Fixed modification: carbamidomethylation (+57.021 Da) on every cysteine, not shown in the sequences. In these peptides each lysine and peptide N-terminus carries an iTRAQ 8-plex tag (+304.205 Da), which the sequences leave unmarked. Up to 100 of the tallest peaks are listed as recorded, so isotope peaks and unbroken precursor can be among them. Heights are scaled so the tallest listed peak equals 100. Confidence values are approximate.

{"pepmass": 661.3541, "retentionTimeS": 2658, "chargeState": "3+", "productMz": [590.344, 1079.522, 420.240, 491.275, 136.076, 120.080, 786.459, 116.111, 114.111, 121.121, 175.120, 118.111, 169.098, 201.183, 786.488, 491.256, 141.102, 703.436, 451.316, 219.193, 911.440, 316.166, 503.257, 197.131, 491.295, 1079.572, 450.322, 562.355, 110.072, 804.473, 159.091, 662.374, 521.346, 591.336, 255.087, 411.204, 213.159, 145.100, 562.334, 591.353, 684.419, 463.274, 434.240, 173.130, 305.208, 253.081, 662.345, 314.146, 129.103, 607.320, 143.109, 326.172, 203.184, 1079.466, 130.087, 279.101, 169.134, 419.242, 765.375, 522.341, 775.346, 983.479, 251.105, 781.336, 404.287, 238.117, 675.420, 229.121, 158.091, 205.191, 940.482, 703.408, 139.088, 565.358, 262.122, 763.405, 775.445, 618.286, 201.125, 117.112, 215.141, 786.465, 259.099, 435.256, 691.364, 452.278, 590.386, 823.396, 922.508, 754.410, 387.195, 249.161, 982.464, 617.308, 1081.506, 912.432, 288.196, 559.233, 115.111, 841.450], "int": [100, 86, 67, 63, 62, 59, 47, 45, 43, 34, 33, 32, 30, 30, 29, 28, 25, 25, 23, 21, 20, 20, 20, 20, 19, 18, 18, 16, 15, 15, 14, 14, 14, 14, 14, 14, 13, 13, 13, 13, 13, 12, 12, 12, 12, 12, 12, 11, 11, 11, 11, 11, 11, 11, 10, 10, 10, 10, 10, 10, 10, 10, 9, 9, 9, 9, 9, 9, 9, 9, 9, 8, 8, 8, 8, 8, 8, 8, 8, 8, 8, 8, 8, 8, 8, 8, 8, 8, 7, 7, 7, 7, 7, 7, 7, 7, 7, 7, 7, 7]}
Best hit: DAVITVPAFFNQAER (confidence 0.99)
Mods: only the fixed ones; Chemical formula: C83[13C]7H140N23[15N]O26; Precursor error: -8.6 ppm; Explained intensity: 40%; Cleavages seen: 11 of 14; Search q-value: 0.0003; From protein: Hypoxia up-regulated protein 1 (HYOU1, A0ABI7ZPE1); Residues: 171-185; Order not shown by the fragments: Q12-E14
Peak annotations: 114.111 tag reporter; 115.111 tag reporter; 116.111 tag reporter; 117.112 tag reporter; 118.111 tag reporter; 121.121 tag reporter; 158.091 y(1)-NH3; 175.120 y(1); 314.146 int. NQA; 316.166 int. PAF; 420.240 b(1); 463.274 a(2); 491.275 b(2); 503.257 y(4); 562.355 a(3); 590.344 b(3); 617.308 y(5); 703.436 b(4); 786.465 b(5)-H2O; 804.473 b(5); 911.440 y(7); 982.464 y(8); 1079.522 y(9)

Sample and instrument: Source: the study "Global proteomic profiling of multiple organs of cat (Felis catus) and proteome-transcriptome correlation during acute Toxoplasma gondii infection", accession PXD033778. The analysed material came from Felis catus. The sample: time: 7 days post-infection. Protein digestion was performed with trypsin. Tandem mass spectra were obtained on TripleTOF 5600.